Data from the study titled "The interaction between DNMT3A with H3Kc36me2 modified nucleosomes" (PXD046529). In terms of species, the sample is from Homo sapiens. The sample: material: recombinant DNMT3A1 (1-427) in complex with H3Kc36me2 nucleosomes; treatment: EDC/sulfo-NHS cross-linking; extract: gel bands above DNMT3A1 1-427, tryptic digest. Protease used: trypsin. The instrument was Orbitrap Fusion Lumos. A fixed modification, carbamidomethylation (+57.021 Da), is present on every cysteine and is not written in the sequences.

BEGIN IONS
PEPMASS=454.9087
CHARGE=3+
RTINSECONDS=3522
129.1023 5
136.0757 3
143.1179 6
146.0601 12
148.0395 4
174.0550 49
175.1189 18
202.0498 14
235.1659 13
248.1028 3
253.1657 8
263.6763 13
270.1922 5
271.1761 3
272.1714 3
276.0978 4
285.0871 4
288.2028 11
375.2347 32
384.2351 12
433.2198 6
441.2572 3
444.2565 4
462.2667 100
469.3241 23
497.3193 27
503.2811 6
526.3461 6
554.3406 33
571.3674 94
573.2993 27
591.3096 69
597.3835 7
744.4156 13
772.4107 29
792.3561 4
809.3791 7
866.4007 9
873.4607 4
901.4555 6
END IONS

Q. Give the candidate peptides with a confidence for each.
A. LRGGLGW[+31.9898]ESSLR (highly likely, 90%)

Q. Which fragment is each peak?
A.
mz,ion
175.1189,y1 +R
288.2028,y2 +L
375.2347,y3 +S
462.2667,y4 +S
591.3096,y5 +E
809.3791,y6 +W[+31.9898]
866.4007,y7 +G
270.1922,b2 +LR
384.2351,b4 +GG
497.3193,b5 +L
554.3406,b6 +G
772.4107,b7 +W[+31.9898]
901.4555,b8 +E
271.1761,y2-NH3
444.2565,y4-H2O
573.2993,y5-H2O
792.3561,y6-NH3
253.1657,b2-NH3
469.3241,a5
526.3461,a6
744.4156,a7
873.4607,a8
248.1028,internal-GW[+31.9898]-CO
276.0978,internal-GW[+31.9898]

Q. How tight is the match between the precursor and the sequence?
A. The theoretical m/z is 454.9090, which gives an error of -0.7 ppm.

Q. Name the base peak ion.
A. m/z: 462.2667 | Ion: y4 | Description: the last 4 residues (SSLR), charge 1+

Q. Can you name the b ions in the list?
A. b2, b4, b5, b6, b7 and b8.

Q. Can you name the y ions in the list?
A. y1, y2, y3, y4, y5, y6 and y7.